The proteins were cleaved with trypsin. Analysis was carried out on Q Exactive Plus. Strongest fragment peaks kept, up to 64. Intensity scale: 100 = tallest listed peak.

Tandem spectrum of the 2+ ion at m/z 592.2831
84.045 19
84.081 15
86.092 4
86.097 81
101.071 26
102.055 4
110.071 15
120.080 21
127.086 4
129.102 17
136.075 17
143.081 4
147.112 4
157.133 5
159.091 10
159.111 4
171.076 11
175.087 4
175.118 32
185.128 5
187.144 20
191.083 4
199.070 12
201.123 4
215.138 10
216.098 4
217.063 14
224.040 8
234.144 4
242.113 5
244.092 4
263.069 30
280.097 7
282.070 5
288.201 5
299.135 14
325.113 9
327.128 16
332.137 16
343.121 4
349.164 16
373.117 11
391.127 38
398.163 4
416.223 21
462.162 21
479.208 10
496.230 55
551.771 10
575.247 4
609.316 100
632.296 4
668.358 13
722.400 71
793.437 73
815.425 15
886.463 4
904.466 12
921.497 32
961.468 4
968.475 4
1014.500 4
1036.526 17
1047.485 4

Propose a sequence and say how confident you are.
M(+15.99)DQAIIFC(+71.04)R, 90%

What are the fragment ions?
84.05 → imm Q-NH3
86.10 → imm L/I
101.07 → imm Q
120.08 → imm F
157.13 → int(AI-CO)
175.12 → y1
185.13 → int(AI)
199.07 → b2-CH4SO
216.10 → int(DQ-CO)
244.09 → int(DQ)
263.07 → b2
327.13 → b3-CH4SO
332.14 → y2-NH3
349.16 → y2
373.12 → b3-H2O
391.13 → b3
398.16 → b4-CH4SO
462.16 → b4
479.21 → y3-NH3
496.23 → y3
575.25 → b5
609.32 → y4
722.40 → y5
793.44 → y6
904.47 → y7-NH3
921.50 → y7
1036.53 → y8

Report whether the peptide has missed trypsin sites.
Zero.

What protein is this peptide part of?
ATP-dependent RNA helicase DDX1 (Ddx1, Q91VR5), residues 506 to 514.